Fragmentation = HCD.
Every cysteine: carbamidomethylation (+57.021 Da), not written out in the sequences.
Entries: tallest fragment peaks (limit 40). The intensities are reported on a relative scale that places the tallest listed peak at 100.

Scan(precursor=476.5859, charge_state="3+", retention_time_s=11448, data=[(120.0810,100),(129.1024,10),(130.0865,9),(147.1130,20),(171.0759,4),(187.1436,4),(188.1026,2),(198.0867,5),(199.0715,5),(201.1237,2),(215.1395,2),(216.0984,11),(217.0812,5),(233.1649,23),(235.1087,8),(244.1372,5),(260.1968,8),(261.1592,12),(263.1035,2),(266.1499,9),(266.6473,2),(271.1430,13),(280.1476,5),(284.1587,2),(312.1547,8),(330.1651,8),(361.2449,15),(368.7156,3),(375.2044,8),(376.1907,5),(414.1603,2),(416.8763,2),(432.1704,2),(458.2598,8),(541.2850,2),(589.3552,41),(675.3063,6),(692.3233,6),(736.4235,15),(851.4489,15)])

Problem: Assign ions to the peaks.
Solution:
  147.1130 y1
  260.1968 y2
  361.2449 y3
  589.3552 y5
  736.4235 y6
  368.7156 y6++
  851.4489 y7
  261.1592 b2
  375.2044 b3
  692.3233 b6
  129.1024 y1-H2O
  130.0865 y1-NH3
  458.2598 y4-H2O
  233.1649 a2
  187.1436 internal TI-CO
  188.1026 internal NT-CO
  198.0867 internal NT-H2O
  199.0715 internal TD-H2O
  215.1395 internal TI
  216.0984 internal NT
  217.0812 internal TD
  235.1087 internal DF-CO
  263.1035 internal DF
  312.1547 internal LDT-H2O
  330.1651 internal LDT
  432.1704 internal NTTD
  120.0810 F immonium

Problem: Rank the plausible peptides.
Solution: FLNTTDFLDTIK - very strong

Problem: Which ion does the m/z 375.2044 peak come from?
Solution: The ion b3 gives the peak at m/z 375.2044; it corresponds to the first 3 residues (FLN), charge 1+.

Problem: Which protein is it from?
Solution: Isocitrate dehydrogenase [NADP], mitochondrial (IDH2, P48735), residues 431 to 442.